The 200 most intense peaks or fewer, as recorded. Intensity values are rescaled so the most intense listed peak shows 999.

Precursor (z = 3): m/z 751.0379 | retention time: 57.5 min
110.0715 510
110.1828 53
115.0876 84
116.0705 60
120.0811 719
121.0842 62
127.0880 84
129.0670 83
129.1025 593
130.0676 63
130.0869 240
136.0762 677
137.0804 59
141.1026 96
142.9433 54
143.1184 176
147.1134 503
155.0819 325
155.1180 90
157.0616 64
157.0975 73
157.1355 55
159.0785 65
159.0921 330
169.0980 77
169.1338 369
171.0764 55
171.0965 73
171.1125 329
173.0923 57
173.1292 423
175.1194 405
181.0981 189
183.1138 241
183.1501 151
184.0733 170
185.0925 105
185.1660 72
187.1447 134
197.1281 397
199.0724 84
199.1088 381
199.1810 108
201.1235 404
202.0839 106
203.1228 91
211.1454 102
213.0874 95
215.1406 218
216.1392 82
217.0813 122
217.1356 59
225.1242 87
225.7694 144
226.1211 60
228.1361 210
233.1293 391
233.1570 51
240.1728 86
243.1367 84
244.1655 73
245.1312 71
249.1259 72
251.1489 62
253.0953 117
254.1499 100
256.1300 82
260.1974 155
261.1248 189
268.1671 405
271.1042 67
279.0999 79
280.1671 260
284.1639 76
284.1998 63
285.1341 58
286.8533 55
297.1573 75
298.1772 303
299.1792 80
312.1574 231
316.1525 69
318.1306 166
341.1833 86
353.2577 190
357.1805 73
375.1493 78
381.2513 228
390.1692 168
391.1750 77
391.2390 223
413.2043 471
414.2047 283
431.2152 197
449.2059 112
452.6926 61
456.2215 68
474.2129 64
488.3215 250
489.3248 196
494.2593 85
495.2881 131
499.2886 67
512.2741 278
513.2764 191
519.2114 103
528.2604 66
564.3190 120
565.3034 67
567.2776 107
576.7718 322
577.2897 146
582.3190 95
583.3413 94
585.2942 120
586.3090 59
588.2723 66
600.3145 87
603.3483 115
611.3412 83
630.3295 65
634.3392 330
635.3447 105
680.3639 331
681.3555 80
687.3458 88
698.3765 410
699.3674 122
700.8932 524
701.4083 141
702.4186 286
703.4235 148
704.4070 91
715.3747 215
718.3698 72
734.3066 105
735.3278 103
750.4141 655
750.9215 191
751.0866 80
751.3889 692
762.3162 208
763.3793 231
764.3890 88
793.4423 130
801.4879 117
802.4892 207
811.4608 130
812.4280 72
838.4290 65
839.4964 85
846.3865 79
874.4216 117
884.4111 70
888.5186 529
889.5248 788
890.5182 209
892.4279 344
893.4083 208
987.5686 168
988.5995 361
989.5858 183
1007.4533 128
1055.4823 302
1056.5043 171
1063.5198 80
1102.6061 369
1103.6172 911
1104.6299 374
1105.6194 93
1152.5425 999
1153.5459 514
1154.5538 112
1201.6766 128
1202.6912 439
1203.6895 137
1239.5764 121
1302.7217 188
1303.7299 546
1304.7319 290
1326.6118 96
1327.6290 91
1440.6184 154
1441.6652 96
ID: LSETPGLINSSPYEEGWMIK (prob. 0.99)
Chemical formula: C101H155N23O33S | Precursor error: +1.8 ppm | Share of listed intensity explained: 33% | Cleavages seen: 16 of 19 | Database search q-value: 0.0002 | Measured neutral mass: 2250.092 Da
Peak labels:
129.1025,y1-18
130.0869,y1-17
136.0762,imm Y
137.0804,imm Y 13C
147.1134,y1
159.0921,imm W
173.1292,a2
183.1138,b2-18
201.1235,b2
256.1300,int TPG
260.1974,y2
268.1671,int PGL
284.1998,int GLI
312.1574,b3-18
318.1306,int SET
375.1493,int GWM
381.2513,int PGLI
390.1692,int PYE
391.1750,int PYE 13C
391.2390,y3
413.2043,b4-18
414.2047,b4-18 13C
431.2152,b4
519.2114,int PYEE
528.2604,b5
567.2776,b6-18
576.7718,y9^2
585.2942,b6
634.3392,y5
635.3447,y5 13C
680.3639,b7-18
698.3765,b7
762.3162,int PYEEGW
763.3793,y6
764.3890,y6 13C
793.4423,b8-18
811.4608,b8
874.4216,y7-18
892.4279,y7
1055.4823,y8
1152.5425,y9
1153.5459,y9 13C
1154.5538,y9 13C2
1239.5764,y10
1326.6118,y11
Further peaks fit a co-eluting peptide: VPTVDVSVVDLTVR, 2+, precursor 749.92. Ions: y1 175.1194, b2 197.1281, b3 298.1772, y4 488.3215, b5 512.2741, y5 603.3483, b6 611.3412, y6 702.4186, y7 801.4879, y8 888.5186, y11 1201.6766

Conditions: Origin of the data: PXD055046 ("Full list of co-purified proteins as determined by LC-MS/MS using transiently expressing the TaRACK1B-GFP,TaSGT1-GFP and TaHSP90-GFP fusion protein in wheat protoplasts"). Sample: Triticum aestivum. GFP-tagged wheat proteins TaRACK1B, TaSGT1 and TaHSP90 were transiently expressed in wheat protoplasts and immunoprecipitated to identify their co-purifying interacting proteins by LC-MS/MS. Each run holds the pull-down of one bait protein. Conditions of this sample: material: protoplasts; genotype: transient expression of TaSGT1-GFP; treatment: bait TaSGT1-GFP; time: 16 h after transfection; extract: immunoprecipitation eluate. The peptides come from proteins digested with trypsin. Fragmented using HCD.